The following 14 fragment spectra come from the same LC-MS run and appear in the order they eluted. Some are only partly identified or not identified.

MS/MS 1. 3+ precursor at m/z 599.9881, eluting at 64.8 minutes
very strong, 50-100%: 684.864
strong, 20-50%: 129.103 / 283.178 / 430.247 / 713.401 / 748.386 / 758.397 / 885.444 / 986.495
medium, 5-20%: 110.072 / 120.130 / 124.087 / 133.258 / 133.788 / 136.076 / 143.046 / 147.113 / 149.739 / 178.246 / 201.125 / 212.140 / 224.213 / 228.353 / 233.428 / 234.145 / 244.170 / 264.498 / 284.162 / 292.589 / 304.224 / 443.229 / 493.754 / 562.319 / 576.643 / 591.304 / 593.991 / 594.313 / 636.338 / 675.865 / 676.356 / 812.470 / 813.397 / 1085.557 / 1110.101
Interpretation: (+26)-AGKFPSVVTHGESLQSK
Reliability: 0.85
Calculated mass: 1796.9421 Da; Backbone bonds with an ion: 10 of 16; Order not shown by the fragments: A1-K3, S6-V7, G11-E12, S13-Q15
What each peak is: {"147.113": "y(1)", "234.145": "y(2)", "562.319": "y(5)", "748.386": "y(7)", "885.444": "y(8)", "443.229": "y(8)^2+", "986.495": "y(9)", "493.754": "y(9)^2+", "1085.557": "y(10)", "636.338": "y(12)^2+", "684.864": "y(13)^2+", "758.397": "y(14)^2+", "283.178": "b(3)", "430.247": "b(4)", "713.401": "b(7)", "812.470": "b(8)", "129.103": "y(1)-H2O", "675.865": "y(13)-H2O^2+", "676.356": "y(13)-NH3^2+", "593.991": "precursor-H2O^3+", "594.313": "precursor-NH3^3+", "201.125": "VT internal", "284.162": "PSV internal", "110.072": "Imm-H"}

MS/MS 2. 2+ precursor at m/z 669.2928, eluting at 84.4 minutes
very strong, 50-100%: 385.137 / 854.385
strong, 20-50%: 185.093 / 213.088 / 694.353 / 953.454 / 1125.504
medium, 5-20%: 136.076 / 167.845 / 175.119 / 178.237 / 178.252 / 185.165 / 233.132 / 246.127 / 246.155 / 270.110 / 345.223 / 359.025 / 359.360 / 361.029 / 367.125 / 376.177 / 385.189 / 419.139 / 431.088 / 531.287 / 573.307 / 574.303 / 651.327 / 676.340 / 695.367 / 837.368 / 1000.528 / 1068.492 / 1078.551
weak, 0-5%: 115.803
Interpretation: (+26)-DAGDVC(cam)YADVAR
Reliability: 0.85
Calculated mass: 1336.5718 Da; Backbone bonds with an ion: 9 of 11; Protein: Probable splicing factor, arginine/serine-rich 3 (rsp-3, Q9NEW6); Order not shown by the fragments: D1-A2, A8-D9
What each peak is: {"175.119": "y(1)", "246.155": "y(2)", "345.223": "y(3)", "531.287": "y(5)", "694.353": "y(6)", "854.385": "y(7)", "953.454": "y(8)", "1068.492": "y(9)", "1125.504": "y(10)", "213.088": "b(2)", "270.110": "b(3)", "385.137": "b(4)", "676.340": "y(6)-H2O", "837.368": "y(7)-NH3", "367.125": "b(4)-H2O", "185.093": "a(2)", "136.076": "Imm-Y"}

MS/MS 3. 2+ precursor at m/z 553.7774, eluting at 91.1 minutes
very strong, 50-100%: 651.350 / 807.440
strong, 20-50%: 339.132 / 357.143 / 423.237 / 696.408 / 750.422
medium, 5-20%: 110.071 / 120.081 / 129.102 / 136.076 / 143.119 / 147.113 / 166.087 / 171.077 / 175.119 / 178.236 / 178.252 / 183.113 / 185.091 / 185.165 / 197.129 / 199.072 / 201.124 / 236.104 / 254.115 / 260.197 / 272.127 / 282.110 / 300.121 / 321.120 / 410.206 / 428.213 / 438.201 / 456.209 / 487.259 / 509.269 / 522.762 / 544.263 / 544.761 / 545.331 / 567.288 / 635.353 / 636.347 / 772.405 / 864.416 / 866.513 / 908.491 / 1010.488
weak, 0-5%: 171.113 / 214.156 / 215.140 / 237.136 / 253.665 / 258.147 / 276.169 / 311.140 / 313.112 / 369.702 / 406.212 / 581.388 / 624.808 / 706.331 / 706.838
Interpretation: (+26)-DGTGVVEFTR
Reliability: 0.90
Calculated mass: 1105.5404 Da; Backbone bonds with an ion: 7 of 9; Protein: Probable splicing factor, arginine/serine-rich 3 (rsp-3, Q9NEW6); Order not shown by the fragments: D1-G2, V6-E7
What each peak is: {"175.119": "y(1)", "276.169": "y(2)", "423.237": "y(3)", "651.350": "y(5)", "750.422": "y(6)", "807.440": "y(7)", "908.491": "y(8)", "199.072": "b(2)", "300.121": "b(3)", "357.143": "b(4)", "456.209": "b(5)", "406.212": "y(3)-NH3", "282.110": "b(3)-H2O", "339.132": "b(4)-H2O", "438.201": "b(5)-H2O", "171.077": "a(2)", "272.127": "a(3)", "428.213": "a(5)", "258.147": "TGV internal", "120.081": "Imm-F"}

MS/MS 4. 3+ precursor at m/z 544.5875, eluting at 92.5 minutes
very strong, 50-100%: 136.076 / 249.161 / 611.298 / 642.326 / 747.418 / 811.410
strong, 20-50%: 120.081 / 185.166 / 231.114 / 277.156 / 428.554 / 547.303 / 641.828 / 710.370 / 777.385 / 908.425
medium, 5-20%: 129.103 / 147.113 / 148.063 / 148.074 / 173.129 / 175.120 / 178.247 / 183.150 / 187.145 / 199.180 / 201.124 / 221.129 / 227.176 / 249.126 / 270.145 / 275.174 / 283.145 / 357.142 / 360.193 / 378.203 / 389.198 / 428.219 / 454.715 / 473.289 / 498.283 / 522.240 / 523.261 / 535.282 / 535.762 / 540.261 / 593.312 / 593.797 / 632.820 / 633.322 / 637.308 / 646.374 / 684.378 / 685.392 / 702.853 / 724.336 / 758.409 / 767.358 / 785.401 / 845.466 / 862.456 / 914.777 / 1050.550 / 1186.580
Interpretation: TSVYC(cam)LPSSNSW(kyn)AR
Reliability: 0.40
What each peak is: {"175.120": "y(1)", "523.261": "y(4)", "637.308": "y(5)", "454.715": "y(8)^2+", "724.336": "b(6)", "908.425": "b(8)", "270.145": "b(3)-H2O", "136.076": "Imm-Y"}

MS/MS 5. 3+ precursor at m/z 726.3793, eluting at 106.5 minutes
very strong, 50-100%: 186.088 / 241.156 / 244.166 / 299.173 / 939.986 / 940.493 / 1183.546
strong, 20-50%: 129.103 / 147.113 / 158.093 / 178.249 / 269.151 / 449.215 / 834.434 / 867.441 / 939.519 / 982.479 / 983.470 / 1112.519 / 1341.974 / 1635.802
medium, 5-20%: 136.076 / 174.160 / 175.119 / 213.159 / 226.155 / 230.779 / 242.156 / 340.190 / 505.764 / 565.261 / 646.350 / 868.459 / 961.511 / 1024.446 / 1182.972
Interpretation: NALPDHVQIVEPQEEVLPK and a sodium ion in place of a proton (+21.982 Da), position not fixed by the fragments
Reliability: 0.40
What each peak is: {"147.113": "y(1)", "244.166": "y(2)", "939.519": "y(8)", "939.986": "y(16)^2+", "186.088": "b(2)", "299.173": "b(3)", "449.215": "b(8)^2+", "129.103": "y(1)-H2O", "226.155": "y(2)-H2O", "158.093": "a(2)", "940.493": "y(16)^2+ isotope"}

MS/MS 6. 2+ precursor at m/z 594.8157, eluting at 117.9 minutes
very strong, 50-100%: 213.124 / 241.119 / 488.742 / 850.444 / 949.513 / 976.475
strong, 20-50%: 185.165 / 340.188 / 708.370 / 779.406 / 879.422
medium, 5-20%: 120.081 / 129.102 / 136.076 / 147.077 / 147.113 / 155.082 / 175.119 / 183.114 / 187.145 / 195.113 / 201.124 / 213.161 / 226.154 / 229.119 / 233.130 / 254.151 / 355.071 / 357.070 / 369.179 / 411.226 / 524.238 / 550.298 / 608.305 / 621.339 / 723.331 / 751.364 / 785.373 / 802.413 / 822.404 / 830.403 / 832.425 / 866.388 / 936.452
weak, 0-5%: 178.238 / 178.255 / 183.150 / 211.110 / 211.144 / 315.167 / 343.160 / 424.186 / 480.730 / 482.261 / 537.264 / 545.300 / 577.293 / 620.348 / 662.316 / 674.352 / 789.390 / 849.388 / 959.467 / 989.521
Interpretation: unassigned

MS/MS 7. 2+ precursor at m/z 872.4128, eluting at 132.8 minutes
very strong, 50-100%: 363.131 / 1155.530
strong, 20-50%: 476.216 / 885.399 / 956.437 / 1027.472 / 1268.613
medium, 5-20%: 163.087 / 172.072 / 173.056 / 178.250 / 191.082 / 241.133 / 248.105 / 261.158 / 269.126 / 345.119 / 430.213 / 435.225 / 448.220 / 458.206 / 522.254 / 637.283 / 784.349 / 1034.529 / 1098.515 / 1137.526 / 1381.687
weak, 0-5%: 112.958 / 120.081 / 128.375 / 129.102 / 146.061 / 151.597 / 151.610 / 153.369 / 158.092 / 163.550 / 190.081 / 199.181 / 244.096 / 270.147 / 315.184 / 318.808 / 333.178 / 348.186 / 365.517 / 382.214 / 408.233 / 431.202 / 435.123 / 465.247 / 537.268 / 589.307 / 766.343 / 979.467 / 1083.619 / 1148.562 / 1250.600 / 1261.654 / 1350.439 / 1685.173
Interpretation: DGW(kyn)LIGAAATFDSSSNK
Reliability: 0.90
Molecular formula: C75H114N20O28; Calculated mass: 1742.8111 Da; Backbone bonds with an ion: 14 of 16; Protein: Probable voltage-dependent anion-selective channel (vdac-1, Q21752); Order not shown by the fragments: D1-G2, N16-K17
What each peak is: {"261.158": "y(2)", "348.186": "y(3)", "435.225": "y(4)", "522.254": "y(5)", "637.283": "y(6)", "784.349": "y(7)", "885.399": "y(8)", "956.437": "y(9)", "1027.472": "y(10)", "1098.515": "y(11)", "1155.530": "y(12)", "1268.613": "y(13)", "1381.687": "y(14)", "173.056": "b(2)", "363.131": "b(3)", "476.216": "b(4)", "589.307": "b(5)", "129.102": "y(1)-H2O", "766.343": "y(7)-H2O", "1137.526": "y(12)-H2O", "1250.600": "y(13)-H2O", "345.119": "b(3)-H2O", "458.206": "b(4)-H2O", "448.220": "a(4)", "248.105": "GW(kyn) internal", "120.081": "Imm-F"}

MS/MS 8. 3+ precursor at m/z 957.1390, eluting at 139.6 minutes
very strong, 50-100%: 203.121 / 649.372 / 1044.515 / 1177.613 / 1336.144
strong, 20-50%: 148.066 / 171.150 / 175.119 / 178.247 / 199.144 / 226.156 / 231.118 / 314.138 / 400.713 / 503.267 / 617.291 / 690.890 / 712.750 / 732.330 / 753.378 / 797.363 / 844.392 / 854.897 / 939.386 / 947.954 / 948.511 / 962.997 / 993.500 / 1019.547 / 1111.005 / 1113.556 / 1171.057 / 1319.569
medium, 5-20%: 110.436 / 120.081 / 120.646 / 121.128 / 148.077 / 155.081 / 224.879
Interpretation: VVTTEDHYAAGGIGEAVSAALADYPTIR with a sodium ion in place of a proton (+21.982 Da); the site is not settled
Reliability: 0.40
What each peak is: {"175.119": "y(1)", "649.372": "y(5)", "948.511": "y(8)", "1019.547": "y(9)", "1177.613": "y(11)", "962.997": "y(20)^2+", "1044.515": "y(21)^2+", "1336.144": "y(26)^2+", "199.144": "b(2)", "797.363": "b(16)^2+", "1111.005": "b(23)^2+", "171.150": "a(2)"}

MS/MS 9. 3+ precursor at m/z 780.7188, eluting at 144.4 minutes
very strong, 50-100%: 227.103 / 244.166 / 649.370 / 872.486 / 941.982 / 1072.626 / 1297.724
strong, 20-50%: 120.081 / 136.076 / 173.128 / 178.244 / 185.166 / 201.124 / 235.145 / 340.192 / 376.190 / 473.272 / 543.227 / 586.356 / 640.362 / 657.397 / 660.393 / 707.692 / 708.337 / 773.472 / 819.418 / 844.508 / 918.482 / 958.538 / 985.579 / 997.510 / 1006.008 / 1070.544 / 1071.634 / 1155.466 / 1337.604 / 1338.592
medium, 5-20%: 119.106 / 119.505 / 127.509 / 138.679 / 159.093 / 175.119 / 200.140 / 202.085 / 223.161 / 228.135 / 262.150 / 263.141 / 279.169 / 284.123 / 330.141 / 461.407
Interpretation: SNQQGENLFDLSLSQALGTAPK with a sodium ion in place of a proton (+21.982 Da); the site is not settled
Reliability: 0.40
What each peak is: {"244.166": "y(2)", "473.272": "y(5)", "586.356": "y(6)", "657.397": "y(7)", "872.486": "y(9)", "985.579": "y(10)", "941.982": "y(18)^2+", "1006.008": "y(19)^2+", "202.085": "b(2)", "330.141": "b(3)", "1155.466": "b(10)", "228.135": "y(5)-H2O^2+", "640.362": "y(7)-NH3", "376.190": "LFD internal", "120.081": "Imm-F"}

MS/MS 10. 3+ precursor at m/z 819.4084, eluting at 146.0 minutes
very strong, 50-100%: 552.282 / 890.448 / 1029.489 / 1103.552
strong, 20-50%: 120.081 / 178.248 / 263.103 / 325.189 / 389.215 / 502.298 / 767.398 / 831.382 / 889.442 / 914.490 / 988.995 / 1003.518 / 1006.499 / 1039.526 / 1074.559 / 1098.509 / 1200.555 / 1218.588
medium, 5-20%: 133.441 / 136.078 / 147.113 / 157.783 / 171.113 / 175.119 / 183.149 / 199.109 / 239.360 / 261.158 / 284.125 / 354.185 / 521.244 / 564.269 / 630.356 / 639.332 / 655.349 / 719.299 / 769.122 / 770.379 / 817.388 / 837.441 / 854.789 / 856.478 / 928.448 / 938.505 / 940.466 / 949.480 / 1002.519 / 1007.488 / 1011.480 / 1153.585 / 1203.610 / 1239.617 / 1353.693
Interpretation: TPPTLEQFDPLNPGEW(kyn)QLGAGGK
Reliability: 0.85
Molecular formula: C110H166N28O36; Calculated mass: 2455.2020 Da; Backbone bonds with an ion: 13 of 22; Protein: KASH (Klarsicht/ANC-1/Syne Homology) Domain Protein (kdp-1, Q95PZ1); Order not shown by the fragments: T1-P2, P3-E6, F8-D9, P10-L11, E15-W16, G19-A20
What each peak is: {"147.113": "y(1)", "261.158": "y(3)", "389.215": "y(5)", "502.298": "y(6)", "630.356": "y(7)", "949.480": "y(9)", "1006.499": "y(10)", "1103.552": "y(11)", "552.282": "y(11)^2+", "199.109": "b(2)", "639.332": "b(6)", "767.398": "b(7)", "1029.489": "b(9)", "1239.617": "b(11)", "1353.693": "b(12)", "1200.555": "y(12)-NH3", "1011.480": "b(9)-H2O", "171.113": "a(2)", "263.103": "FD internal", "284.125": "PGE internal", "325.189": "PLN internal", "120.081": "Imm-F"}

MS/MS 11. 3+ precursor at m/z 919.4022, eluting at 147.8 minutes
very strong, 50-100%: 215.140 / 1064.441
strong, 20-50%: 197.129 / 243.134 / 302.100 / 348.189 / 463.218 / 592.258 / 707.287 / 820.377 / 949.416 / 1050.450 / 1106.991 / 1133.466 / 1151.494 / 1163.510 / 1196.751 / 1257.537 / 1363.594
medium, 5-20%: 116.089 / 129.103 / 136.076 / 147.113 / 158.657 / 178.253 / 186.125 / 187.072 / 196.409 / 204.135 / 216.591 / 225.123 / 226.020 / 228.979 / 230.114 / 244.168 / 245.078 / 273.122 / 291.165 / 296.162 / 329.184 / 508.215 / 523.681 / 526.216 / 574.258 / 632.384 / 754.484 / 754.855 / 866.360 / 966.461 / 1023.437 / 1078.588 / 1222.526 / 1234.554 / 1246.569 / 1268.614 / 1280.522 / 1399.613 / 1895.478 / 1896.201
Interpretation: EIADDLTDQQLEEAVDEIDEDGSGK plus a sodium ion in place of a proton (+21.982 Da), site not determined
Reliability: 0.90
Protein: EF-hand domain-containing protein (pat-10, G5EF37)
What each peak is: {"147.113": "y(1)", "204.135": "y(2)", "291.165": "y(3)", "348.189": "y(4)", "463.218": "y(5)", "592.258": "y(6)", "707.287": "y(7)", "820.377": "y(8)", "949.416": "y(9)", "1064.441": "y(10)", "1163.510": "y(11)", "1234.554": "y(12)", "1363.594": "y(13)", "1050.450": "y(19)^2+", "1106.991": "y(20)^2+", "1257.537": "y(23)^2+", "243.134": "b(2)", "1023.437": "b(9)", "1151.494": "b(10)", "129.103": "y(1)-H2O", "186.125": "y(2)-H2O", "225.123": "b(2)-H2O", "296.162": "b(3)-H2O", "526.216": "b(5)-H2O", "1133.466": "b(10)-H2O", "1246.569": "b(11)-H2O", "215.140": "a(2)", "187.072": "AD internal", "245.078": "DE internal", "302.100": "ADD internal"}

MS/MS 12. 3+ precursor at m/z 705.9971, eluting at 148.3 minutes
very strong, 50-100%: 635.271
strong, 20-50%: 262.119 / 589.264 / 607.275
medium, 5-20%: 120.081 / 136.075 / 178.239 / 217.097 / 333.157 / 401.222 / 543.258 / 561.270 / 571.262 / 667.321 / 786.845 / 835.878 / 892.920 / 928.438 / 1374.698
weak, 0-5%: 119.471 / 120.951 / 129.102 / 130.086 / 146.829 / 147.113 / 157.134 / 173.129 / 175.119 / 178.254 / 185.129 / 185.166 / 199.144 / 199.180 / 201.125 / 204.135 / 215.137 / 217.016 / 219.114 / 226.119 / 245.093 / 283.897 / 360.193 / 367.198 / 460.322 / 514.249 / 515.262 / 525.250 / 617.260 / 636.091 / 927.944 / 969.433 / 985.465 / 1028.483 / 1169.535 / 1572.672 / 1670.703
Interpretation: FNAIVSDAEFAYVNWYGK with a sodium ion in place of a proton (+21.982 Da); the site is not settled
Reliability: 0.40
What each peak is: {"147.113": "y(1)", "204.135": "y(2)", "367.198": "y(3)", "667.321": "y(5)", "835.878": "y(14)^2+", "927.944": "y(16)^2+", "262.119": "b(2)", "333.157": "b(3)", "969.433": "b(9)", "129.102": "y(1)-H2O", "130.086": "y(1)-NH3", "245.093": "b(2)-NH3", "1169.535": "b(11)-H2O", "120.081": "Imm-F", "136.075": "Imm-Y"}

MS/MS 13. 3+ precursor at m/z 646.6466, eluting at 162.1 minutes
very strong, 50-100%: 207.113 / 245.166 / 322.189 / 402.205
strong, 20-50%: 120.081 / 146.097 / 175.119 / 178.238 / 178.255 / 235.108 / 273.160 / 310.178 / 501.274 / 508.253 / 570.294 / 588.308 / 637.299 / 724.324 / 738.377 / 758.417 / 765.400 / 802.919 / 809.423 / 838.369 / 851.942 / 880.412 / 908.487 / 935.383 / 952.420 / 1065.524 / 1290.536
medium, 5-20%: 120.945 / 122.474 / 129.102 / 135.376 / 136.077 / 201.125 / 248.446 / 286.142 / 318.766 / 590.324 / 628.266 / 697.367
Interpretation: (+26)-VFEVSLGDLNNSEADFR
Reliability: 0.90
Calculated mass: 1936.9167 Da; Backbone bonds with an ion: 12 of 16; Protein: Small ribosomal subunit protein eS1 (rps-3A, P48154); Order not shown by the fragments: V1-F2, L6-G7, D8-L9, A14-D15
What each peak is: {"175.119": "y(1)", "322.189": "y(2)", "508.253": "y(4)", "637.299": "y(5)", "724.324": "y(6)", "838.369": "y(7)", "952.420": "y(8)", "273.160": "b(2)", "402.205": "b(3)", "501.274": "b(4)", "588.308": "b(5)", "758.417": "b(7)", "935.383": "y(8)-NH3", "570.294": "b(5)-H2O", "245.166": "a(2)", "201.125": "SL internal", "286.142": "LGD internal", "120.081": "Imm-F"}

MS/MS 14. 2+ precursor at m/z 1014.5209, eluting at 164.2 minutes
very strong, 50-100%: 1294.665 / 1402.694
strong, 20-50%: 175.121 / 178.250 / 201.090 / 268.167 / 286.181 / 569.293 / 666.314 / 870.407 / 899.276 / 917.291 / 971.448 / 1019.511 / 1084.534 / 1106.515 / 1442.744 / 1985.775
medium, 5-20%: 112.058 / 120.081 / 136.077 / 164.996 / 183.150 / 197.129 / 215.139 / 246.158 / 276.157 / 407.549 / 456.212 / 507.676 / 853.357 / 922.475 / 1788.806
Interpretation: ATITAEFPILTGFFQN(deam)EK
Reliability: 0.85
Molecular formula: C95H142N20O29; Calculated mass: 2027.0252 Da; Backbone bonds with an ion: 7 of 17; Protein: Fatty-acid and retinol-binding protein 2 (far-2, P34383); Order not shown by the fragments: A1-I3, T4-F7, P8-I9, G12-F13, F14-N16, E17-K18
What each peak is: {"276.157": "y(2)", "666.314": "y(5)", "870.407": "y(7)", "971.448": "y(8)", "1084.534": "y(9)", "1294.665": "y(11)", "286.181": "b(3)", "268.167": "b(3)-H2O", "569.293": "b(6)-H2O", "197.129": "TI-H2O internal", "201.090": "AE internal", "215.139": "TI internal", "120.081": "Imm-F"}

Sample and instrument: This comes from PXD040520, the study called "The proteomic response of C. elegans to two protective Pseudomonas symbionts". The analysed material came from Caenorhabditis elegans. The study asks how two protective Pseudomonas isolates from the natural C. elegans microbiota change the host proteome. Wild-type worms were raised on peptone-free medium plates with lawns of P. lurida MYb11, P. fluorescens MYb115 or the control E. coli OP50, and were harvested as young adults, with four biological replicates per diet. The sample: material: whole body; genotype: wild type; treatment: Escherichia coli OP50 (control); time: 12 h post L4 (young adult); medium: peptone-free medium plates. Digestion of the proteins employed trypsin. How were the spectra acquired? On Orbitrap Fusion Lumos, using HCD.